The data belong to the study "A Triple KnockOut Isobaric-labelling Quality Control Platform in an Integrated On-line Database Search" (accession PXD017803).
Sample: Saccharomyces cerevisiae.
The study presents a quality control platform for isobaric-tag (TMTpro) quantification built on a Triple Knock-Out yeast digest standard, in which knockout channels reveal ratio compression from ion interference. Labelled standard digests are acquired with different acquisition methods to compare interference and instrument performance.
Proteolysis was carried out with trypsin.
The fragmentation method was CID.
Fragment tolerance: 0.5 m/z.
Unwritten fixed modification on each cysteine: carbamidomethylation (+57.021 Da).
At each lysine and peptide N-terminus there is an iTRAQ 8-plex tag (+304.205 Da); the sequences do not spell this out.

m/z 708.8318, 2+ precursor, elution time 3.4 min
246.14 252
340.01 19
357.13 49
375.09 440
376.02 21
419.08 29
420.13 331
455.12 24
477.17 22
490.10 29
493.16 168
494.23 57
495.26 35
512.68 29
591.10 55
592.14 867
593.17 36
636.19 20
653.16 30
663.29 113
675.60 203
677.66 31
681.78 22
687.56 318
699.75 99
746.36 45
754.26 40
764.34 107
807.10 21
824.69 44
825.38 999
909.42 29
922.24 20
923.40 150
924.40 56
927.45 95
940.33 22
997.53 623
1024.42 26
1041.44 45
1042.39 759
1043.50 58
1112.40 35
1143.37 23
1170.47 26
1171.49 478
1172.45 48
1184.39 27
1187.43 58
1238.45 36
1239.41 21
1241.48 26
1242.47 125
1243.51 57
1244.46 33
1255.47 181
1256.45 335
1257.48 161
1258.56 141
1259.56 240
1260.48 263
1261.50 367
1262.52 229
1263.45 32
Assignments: y2 (246.14); y3 (375.09); y4 (490.10); y5 (653.16); y6 (754.26); y7 (825.38); y8 (940.33); y9 (997.53); b1 (420.13); b2 (477.17); b3 (592.14); b4 (663.29); b5 (764.34); b6 (927.45); b7 (1042.39); b8 (1171.49); b9 (1242.47); y3-H2O (357.13); y5-NH3 (636.19); y8-NH3 (923.40); b5-H2O (746.36); b6-H2O (909.42); b7-H2O (1024.42); precursor-H2O(2+) (699.75); y3 isotope (376.02); b3 isotope (593.17); y8-NH3 isotope (924.40); b7 isotope (1043.50); b8 isotope (1172.45); b9 isotope (1243.51)
Proposed sequence: DGDATYDEAR
Confidence: 0.99
Share of listed intensity explained: 64%
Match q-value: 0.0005
Taxon: Saccharomyces cerevisiae